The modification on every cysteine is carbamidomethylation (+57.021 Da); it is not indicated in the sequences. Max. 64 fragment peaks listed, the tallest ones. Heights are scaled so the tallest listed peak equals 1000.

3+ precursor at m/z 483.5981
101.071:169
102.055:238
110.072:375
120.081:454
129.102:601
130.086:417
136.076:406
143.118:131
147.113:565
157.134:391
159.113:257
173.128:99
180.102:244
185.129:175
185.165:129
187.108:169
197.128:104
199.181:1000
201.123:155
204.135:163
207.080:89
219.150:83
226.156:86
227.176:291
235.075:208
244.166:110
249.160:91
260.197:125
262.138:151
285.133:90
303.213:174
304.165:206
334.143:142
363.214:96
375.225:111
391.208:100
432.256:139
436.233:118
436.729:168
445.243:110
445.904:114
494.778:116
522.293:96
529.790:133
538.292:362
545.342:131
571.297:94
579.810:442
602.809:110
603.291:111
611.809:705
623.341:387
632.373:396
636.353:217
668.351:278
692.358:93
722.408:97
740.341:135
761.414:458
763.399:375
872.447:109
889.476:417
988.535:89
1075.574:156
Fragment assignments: 147.113: y1 | 303.213: y2 | 432.256: y3 | 545.342: y4 | 632.373: y5 | 761.414: y6 | 889.476: y7 | 445.243: y7^2 | 988.535: y8 | 494.778: y8^2 | 1075.574: y9 | 538.292: y9^2 | 611.809: y10^2 | 668.351: y11^2 | 445.904: y11^3 | 227.176: b2 | 129.102: y1-H2O | 130.086: y1-NH3 | 872.447: y7-NH3 | 436.233: y7-H2O^2 | 436.729: y7-NH3^2 | 579.810: y10-CH4SO^2 | 602.809: y10-H2O^2 | 603.291: y10-NH3^2 | 636.353: y11-CH4SO^2 | 199.181: a2 | 159.113: internal-SV-CO | 173.128: internal-SL-CO | 187.108: internal-SV | 201.123: internal-SL | 207.080: internal-M(+15.99)S-CO | 235.075: internal-M(+15.99)S | 334.143: internal-M(+15.99)SV | 101.071: Imm-Q | 102.055: Imm-E
Putative peptide: LLM(+15.99)SVQESLERK - near certain
Modified residues: oxidation on M3
Chemical formula: C61H109N17O21S
Calculated mass: 1447.7705 Da
Intensity explained: 64%
From protein: Glutamate dehydrogenase 1, mitochondrial (GLUD1, P00367)
Protein positions: 466-477

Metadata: Sampled organism(s): Homo sapiens. Conditions of this sample: method: Q Exactive, LC-MS/MS. Method used for fragmentation: HCD.